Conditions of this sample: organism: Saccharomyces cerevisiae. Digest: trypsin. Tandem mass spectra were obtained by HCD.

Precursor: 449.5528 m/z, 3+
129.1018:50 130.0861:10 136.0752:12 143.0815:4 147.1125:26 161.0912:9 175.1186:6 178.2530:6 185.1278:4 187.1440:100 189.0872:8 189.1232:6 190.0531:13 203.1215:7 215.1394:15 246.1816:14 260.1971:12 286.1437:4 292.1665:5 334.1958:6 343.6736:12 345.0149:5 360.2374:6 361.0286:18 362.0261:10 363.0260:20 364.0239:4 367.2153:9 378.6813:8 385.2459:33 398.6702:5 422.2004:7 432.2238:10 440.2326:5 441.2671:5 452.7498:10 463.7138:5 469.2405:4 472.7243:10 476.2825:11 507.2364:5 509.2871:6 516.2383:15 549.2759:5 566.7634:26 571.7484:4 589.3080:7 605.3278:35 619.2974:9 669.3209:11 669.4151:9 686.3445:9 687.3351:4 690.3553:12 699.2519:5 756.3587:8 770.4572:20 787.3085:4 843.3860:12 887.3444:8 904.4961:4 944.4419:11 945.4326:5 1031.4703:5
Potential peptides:
- TLTSTSHDEEVK [99%]
Mods: none
Molecular formula: C55H91N15O24
Theoretical neutral mass: 1345.6361 Da
Error: +0.3 ppm
Backbone bonds with an ion: 8 of 11
Precursor neutral mass: 1345.637 Da
Order taken from the database: T1-L2, T5-S6
Matched peaks:
y_1 147.1125
y_2 246.1816
y_5 619.2974
y_6 756.3587
y_6(2+) 378.6813
y_8 944.4419
y_8(2+) 472.7243
y_9 1031.4703
y_9(2+) 516.2383
y_10(2+) 566.7634
b_2 215.1394
b_8 843.3860
b_8(2+) 422.2004
y_1-H2O 129.1018
y_1-NH3 130.0861
y_8-H2O(2+) 463.7138
y_9-H2O(2+) 507.2364
a_2 187.1440